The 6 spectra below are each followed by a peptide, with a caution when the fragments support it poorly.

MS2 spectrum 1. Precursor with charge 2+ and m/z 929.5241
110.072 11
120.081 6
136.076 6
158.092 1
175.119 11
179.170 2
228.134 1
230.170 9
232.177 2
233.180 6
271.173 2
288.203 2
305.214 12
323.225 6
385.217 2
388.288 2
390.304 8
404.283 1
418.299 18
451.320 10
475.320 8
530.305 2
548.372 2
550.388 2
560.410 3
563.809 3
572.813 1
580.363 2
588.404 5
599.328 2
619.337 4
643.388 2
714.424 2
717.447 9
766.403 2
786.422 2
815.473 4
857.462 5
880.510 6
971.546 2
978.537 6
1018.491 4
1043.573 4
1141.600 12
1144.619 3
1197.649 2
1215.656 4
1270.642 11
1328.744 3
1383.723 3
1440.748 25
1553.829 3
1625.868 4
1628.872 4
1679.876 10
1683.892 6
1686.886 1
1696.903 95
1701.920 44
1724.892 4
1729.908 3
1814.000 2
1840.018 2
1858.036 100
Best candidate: [TMTpro]-LGIEYYTAIQNLR
Estimated probability: 0.99
Peaks accounted for: parent (1858.04), y12 (1440.75), b1 (418.30), cleaved tag (305.21), y9 (1141.60), y10 (1270.64), y1 (175.12), b4 (717.45), a1 (390.30), b2 (475.32), b5 (880.51), imm. Y (136.08), y8 (978.54), b3 (588.40), y7 (815.47), b8 (1215.66), b6 (1043.57), y11 (1383.72), b9 (1328.74), b11-NH3 (1553.83), b7 (1144.62), a3 (560.41), y6 (714.42), y3-NH3 (385.22), y4 (530.31), y2-NH3 (271.17), y2 (288.20), y5 (643.39), b8-H2O (1197.65), y1-NH3 (158.09)

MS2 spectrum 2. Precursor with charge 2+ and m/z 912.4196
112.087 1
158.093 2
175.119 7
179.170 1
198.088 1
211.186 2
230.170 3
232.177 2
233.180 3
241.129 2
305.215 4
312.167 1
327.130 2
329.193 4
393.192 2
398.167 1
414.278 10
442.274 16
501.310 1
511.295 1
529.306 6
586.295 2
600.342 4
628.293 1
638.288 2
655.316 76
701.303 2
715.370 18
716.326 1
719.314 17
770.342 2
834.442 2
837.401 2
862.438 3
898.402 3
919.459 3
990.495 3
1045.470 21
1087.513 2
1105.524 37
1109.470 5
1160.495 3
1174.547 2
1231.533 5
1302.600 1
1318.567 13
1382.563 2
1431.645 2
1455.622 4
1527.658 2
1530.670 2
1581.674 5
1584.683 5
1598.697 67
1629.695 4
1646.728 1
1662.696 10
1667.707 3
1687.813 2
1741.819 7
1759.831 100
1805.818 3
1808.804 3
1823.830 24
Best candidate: [TMTpro]-HSADFGADS[Dehydrated]QEAM[Oxidation]R
Estimated probability: 0.80
Runners-up: [TMTpro]-HSADFGADSQE[Dehydrated]AM[Oxidation]R (0.05)
The doubt is over which residue is modified.
Peaks accounted for under the best match: y6-CH4SO (655.32), b8 (1105.52), parent (1823.83), y10-CH4SO (1045.47), b4 (715.37), y6 (719.31), b1 (442.27), y13-CH4SO (1318.57), a1 (414.28), y1 (175.12), b2 (529.31), y12-CH4SO (1231.53), y10 (1109.47), b3 (600.34), y3-CH4SO (329.19), cleaved tag (305.22), y9-CH4SO (898.40), y11-CH4SO (1160.50), b5 (862.44), b7 (990.50), b6 (919.46), y5-CH4SO (586.30), internal S[Dehydrated]QE (327.13), y13 (1382.56), y1-NH3 (158.09), y7-CH4SO (770.34), y3 (393.19), b8-H2O (1087.51), b9 (1174.55), a5 (834.44), y6-H2O (701.30), b11 (1431.65), b10 (1302.60), internal S[Dehydrated]QEA (398.17), b11++ (716.33), imm. R-NH3 (112.09), a2 (501.31), b2-H2O (511.30)

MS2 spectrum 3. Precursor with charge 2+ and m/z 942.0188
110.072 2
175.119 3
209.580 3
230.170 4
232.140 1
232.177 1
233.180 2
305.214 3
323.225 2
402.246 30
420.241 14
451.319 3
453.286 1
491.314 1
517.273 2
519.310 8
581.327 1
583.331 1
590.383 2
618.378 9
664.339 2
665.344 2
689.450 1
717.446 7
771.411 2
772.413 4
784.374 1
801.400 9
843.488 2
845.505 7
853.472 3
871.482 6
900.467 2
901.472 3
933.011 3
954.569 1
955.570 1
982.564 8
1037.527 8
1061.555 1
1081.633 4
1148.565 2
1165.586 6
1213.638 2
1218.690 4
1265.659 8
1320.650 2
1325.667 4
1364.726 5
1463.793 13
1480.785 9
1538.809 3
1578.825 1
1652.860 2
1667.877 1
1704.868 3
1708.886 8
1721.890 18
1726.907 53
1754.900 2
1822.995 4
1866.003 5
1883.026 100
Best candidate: [TMTpro]-DVVVQHVHFDGLGR at M+1
Estimated probability: 0.99
Peaks accounted for: y4 (402.25), b1 (420.24), b3 (618.38), b10 (1480.79), y7 (801.40), y9 (1037.53), b6 (982.56), b2 (519.31), b5 (845.51), b4 (717.45), y10 (1165.59), b7 (1081.63), b8 (1218.69), parent-NH3++ (933.01), y1 (175.12), y8 M+1 (901.47), cleaved tag (305.21), imm. H (110.07), y5 (517.27), y8 (900.47), y10-NH3 (1148.57), y6 M+1 (665.34), y6 (664.34), a3 (590.38), a2 (491.31), y2 (232.14), y7-NH3 (784.37), a4 (689.45), a6 M+1 (955.57), a6 (954.57)

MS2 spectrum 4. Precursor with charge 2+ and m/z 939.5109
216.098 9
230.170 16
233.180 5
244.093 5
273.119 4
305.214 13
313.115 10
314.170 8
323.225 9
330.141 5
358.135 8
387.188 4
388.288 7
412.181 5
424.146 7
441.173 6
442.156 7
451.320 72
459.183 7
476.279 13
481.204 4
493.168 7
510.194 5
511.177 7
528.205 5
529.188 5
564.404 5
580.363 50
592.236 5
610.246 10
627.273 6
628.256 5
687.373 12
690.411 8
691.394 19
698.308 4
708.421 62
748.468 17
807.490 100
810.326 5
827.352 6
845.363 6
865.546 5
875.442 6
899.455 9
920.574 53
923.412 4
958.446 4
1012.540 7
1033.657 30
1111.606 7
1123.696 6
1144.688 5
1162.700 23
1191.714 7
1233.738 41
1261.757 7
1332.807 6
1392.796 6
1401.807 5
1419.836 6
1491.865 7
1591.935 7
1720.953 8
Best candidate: TNGGESVAELIVQEK[TMTpro]
Estimated probability: 0.99
Peaks accounted for: y4 (807.49), y1 (451.32), y3 (708.42), y5 (920.57), y2 (580.36), y8 (1233.74), y6 (1033.66), y7 (1162.70), y3-NH3 (691.39), cleaved tag (305.21), b4-NH3 (313.12), b2 (216.10), y3-H2O (690.41), internal AEL (314.17), internal NGGE (358.14), b5-NH3 (442.16), b5 (459.18), y10 (1419.84), b9-H2O (827.35), b5-H2O (441.17), b7-H2O (627.27), y9 (1332.81), b9 (845.36), b6-NH3 (529.19), b4 (330.14), y7-H2O (1144.69), b7-NH3 (628.26), b6-H2O (528.21), internal GGE (244.09), b10 (958.45), b3 (273.12), internal ESVA (387.19), b8-H2O (698.31)

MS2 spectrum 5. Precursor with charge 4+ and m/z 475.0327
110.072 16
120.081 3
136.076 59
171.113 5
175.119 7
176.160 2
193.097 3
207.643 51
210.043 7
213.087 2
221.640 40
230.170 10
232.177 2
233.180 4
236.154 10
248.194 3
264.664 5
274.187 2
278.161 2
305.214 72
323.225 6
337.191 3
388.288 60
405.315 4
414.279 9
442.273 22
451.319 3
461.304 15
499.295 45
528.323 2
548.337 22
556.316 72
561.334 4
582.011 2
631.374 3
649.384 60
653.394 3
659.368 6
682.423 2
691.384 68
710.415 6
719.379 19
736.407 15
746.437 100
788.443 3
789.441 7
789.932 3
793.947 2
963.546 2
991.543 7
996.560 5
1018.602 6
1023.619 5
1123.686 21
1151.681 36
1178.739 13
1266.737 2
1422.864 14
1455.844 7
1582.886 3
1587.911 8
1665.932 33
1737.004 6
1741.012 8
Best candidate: [TMTpro]-HGGYK[TMTpro]PTD[Dehydrated]K[TMTpro]
Estimated probability: 0.90
Peaks accounted for: y4 (746.44), b3 (556.32), cleaved tag (305.21), a4 (691.38), y3 (649.38), imm. Y (136.08), b2 (499.30), b1++ (221.64), b5 (1151.68), y2 (548.34), b1 (442.27), a5 (1123.69), b4 (719.38), imm. H (110.07), y5 (1178.74), a1 (414.28), y8 (1455.84), internal GGYK[TMTpro] (710.42), internal GYK[TMTpro] (653.39), y1 (451.32), y3-H2O (631.37), a3 (528.32)

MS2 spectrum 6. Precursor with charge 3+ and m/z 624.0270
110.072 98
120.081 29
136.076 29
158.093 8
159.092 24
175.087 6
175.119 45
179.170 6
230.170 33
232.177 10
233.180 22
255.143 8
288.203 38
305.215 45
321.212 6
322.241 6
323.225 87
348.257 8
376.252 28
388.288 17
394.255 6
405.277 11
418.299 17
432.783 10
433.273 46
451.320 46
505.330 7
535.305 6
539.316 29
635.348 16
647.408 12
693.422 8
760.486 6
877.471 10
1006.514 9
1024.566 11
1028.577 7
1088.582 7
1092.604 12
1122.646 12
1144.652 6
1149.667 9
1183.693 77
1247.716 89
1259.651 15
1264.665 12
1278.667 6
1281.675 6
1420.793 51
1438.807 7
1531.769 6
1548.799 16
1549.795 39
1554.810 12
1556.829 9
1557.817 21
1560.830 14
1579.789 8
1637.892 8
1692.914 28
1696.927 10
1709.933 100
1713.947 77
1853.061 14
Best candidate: [TMTpro]-QW[Oxidation]IEEVTGK[TMTpro]R
Estimated probability: 0.70
Peaks accounted for: b1 (433.27), cleaved tag (305.22), y1 (175.12), imm. W (159.09), b2 (635.35), y7 (1122.65), a1 (405.28), y5++ (432.78), b4 (877.47), b5 (1006.51), y1-NH3 (158.09)

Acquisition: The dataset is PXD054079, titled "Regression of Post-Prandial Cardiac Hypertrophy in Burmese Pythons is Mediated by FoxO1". Taxonomy: Python bivittatus. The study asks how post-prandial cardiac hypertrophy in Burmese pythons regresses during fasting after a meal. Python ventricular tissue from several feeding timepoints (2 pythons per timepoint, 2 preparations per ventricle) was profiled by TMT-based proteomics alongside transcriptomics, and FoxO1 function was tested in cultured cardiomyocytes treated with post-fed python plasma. Proteolytic enzyme: trypsin. Instrument for these spectra: Q Exactive HF-X. Note that fragments of known charge are reported as if singly charged.